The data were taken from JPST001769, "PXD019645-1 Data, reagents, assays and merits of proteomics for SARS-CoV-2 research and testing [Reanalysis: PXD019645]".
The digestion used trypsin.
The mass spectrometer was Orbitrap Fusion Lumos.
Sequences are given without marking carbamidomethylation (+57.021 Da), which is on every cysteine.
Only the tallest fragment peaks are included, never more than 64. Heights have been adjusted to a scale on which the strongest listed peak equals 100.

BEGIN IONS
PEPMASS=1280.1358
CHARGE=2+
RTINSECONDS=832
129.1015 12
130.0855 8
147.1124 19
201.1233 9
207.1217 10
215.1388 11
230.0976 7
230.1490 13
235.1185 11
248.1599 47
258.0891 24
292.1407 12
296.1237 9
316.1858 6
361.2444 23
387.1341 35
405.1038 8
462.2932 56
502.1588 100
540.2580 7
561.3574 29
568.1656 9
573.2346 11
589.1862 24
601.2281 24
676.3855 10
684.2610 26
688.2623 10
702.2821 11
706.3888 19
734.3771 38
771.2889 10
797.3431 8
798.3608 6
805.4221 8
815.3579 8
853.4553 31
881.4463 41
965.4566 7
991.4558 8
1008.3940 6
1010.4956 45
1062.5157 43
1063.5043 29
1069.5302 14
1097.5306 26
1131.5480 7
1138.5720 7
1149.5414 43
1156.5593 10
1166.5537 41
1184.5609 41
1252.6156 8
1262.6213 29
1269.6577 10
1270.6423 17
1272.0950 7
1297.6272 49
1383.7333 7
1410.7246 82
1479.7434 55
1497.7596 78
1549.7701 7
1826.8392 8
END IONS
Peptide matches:
- LDLTGPHFESSILSPCEDVTLTK (prob. 99%)
Calculated monoisotopic mass: 2558.2574 Da; Intensity explained: 82%; Measured neutral mass: 2558.257 Da
Fragment ions:
| m/z | ion |
|---|---|
| 147.1124 | y1 +K |
| 248.1599 | y2 +T |
| 361.2444 | y3 +L |
| 462.2932 | y4 +T |
| 561.3574 | y5 +V |
| 676.3855 | y6 +D |
| 805.4221 | y7 +E |
| 965.4566 | y8 +C |
| 1062.5157 | y9 +P |
| 1149.5414 | y10 +S |
| 1262.6213 | y11 +L |
| 1549.7701 | y14 +SSI |
| 734.3771 | b7 |
| 881.4463 | b8 +F |
| 1010.4956 | b9 +E |
| 1097.5306 | b10 +S |
| 1184.5609 | b11 +S |
| 1297.6272 | b12 +I |
| 1410.7246 | b13 +L |
| 1497.7596 | b14 +S |
| 1156.5593 | b21++ |
| 129.1015 | y1-H2O |
| 130.0855 | y1-NH3 |
| 230.1490 | y2-H2O |
| 1131.5480 | y10-H2O |
| 1166.5537 | b11-H2O |
| 1479.7434 | b14-H2O |
| 201.1233 | a2 |
| 706.3888 | a7 |
| 853.4553 | a8 |
| 1069.5302 | a10 |
| 207.1217 | PH-CO internal |
| 215.1388 | LT internal |
| 235.1185 | PH internal |
| 258.0891 | PC internal |
| 292.1407 | GPH internal |
| 316.1858 | TLT internal |
| 387.1341 | PCE internal |
| 405.1038 | CED internal |
| 502.1588 | PCED internal |
| 601.2281 | PCEDV internal |